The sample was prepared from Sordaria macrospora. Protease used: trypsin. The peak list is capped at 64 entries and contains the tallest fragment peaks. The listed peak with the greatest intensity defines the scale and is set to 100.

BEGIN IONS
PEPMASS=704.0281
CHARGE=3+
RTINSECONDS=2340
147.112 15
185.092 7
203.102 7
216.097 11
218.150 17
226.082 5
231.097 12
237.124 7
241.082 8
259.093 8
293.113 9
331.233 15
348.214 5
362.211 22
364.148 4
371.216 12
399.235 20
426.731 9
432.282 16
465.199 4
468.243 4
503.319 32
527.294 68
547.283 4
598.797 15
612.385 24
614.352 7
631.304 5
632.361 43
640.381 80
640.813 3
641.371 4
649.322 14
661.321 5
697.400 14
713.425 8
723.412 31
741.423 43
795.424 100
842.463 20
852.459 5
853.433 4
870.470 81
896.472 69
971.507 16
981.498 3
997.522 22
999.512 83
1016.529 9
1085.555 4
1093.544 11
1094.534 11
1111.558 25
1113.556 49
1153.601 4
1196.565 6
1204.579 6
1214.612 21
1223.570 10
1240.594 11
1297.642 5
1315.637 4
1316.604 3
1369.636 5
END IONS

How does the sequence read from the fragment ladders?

The precursor ion at m/z 704.0281 carries charge 3+, so its neutral mass is 2109.062 Da.

We read the y series from the C-terminus, starting from water plus a proton (19.018):
y1 147.112: +128.094 = K
y2 218.150: +71.038 = A
y3 331.233: +113.083 = L/I
y4 432.282: +101.049 = T
y5 503.319: +71.037 = A
y6 632.361: +129.042 = E
y7 795.424: +163.063 = Y
y8 896.472: +101.048 = T
y9 997.522: +101.050 = T
y10 1111.558: +114.036 = N
y11 1240.594: +129.036 = E
y12 1369.636: +129.042 = E
The gap from the last y ion to the whole peptide (MH+) is 740.43, which corresponds to a stretch that the mass alone does not identify

The b ladder begins at 1.007 (a proton) and is read from the N-terminus:
b ion 399.235: +398.228 = a stretch that the mass alone does not identify
b ion 527.294: +128.059 = Q
b ion 640.381: +113.087 = L/I
b ion 741.423: +101.042 = T
b ion 870.470: +129.047 = E
b ion 999.512: +129.042 = E
b ion 1113.556: +114.044 = N
b ion 1214.612: +101.056 = T

Result: <gap 398.228>QLTEENTTYEATLAK, incomplete where a mass is shown. L is written for L/I.

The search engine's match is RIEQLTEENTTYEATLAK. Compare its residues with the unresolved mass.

398.228 Da is RIE, whose residues add up to 398.228.
The whole peptide comes to 2109.059 Da, against 2109.062 measured.

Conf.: 0.99
Labelled peaks: [(147.112, "y1"), (185.092, "int(TT-H2O)"), (203.102, "int(TT)"), (216.097, "int(NT)"), (218.150, "y2"), (231.097, "int(TE)"), (241.082, "int(EE-H2O)"), (259.093, "int(EE)"), (293.113, "int(YE)"), (331.233, "y3"), (362.211, "b6-H2O^2+"), (364.148, "int(YEA)"), (371.216, "b6^2+"), (399.235, "b3"), (426.731, "b7-H2O^2+"), (432.282, "y4"), (465.199, "int(TYEA)"), (503.319, "y5"), (527.294, "b4"), (547.283, "y10-H2O^2+"), (598.797, "b10-H2O^2+"), (612.385, "a5"), (614.352, "y6-H2O"), (632.361, "y6"), (640.381, "b5"), (649.322, "b11-H2O^2+"), (713.425, "a6"), (723.412, "b6-H2O"), (741.423, "b6"), (795.424, "y7"), (852.459, "b7-H2O"), (853.433, "b7-NH3"), (870.470, "b7"), (896.472, "y8"), (981.498, "b8-H2O"), (997.522, "y9"), (999.512, "b8"), (1085.555, "a9"), (1093.544, "y10-H2O"), (1094.534, "y10-NH3"), (1111.558, "y10"), (1113.556, "b9"), (1214.612, "b10"), (1223.570, "y11-NH3"), (1240.594, "y11"), (1297.642, "b11-H2O"), (1315.637, "b11"), (1369.636, "y12")]